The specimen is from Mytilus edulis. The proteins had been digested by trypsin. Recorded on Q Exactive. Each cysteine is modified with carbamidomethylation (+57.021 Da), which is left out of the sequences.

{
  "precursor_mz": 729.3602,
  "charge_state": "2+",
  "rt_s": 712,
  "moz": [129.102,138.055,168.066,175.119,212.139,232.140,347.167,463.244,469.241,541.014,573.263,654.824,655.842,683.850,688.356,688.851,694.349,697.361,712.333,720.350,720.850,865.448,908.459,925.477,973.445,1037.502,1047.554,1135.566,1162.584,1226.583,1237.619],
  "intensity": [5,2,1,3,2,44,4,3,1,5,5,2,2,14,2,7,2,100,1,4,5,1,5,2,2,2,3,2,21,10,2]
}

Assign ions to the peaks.
  175.119 y1 +R
  232.140 y2 +G
  347.167 y3 +D
  573.263 y5 +PE
  925.477 y8 +PVR
  463.244 y8²⁺
  655.842 y11²⁺ +KQE
  1226.583 b10
  908.459 y8-NH3
  1037.502 y9-NH3
  212.139 b2-CH4SO
  469.241 b4-CH4SO
  712.333 b6-NH3
  1047.554 b9-CH4SO
  1162.584 b10-CH4SO
  697.361 prec-CH4SO²⁺
  720.350 prec-H2O²⁺
  720.850 prec-NH3²⁺
  694.349 int PVRPED

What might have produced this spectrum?
M[Oxidation]KQEPVRPEDGR
Match probability: 0.99

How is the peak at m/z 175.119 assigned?
m/z 175.119 is y1: the last residue (R), charge 1+.

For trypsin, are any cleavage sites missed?
Yes, 1: after K2.

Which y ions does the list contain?
y1, y2, y3, y5, y8 and y11.

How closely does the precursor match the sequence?
Computed m/z 729.3619, giving -2.3 ppm error.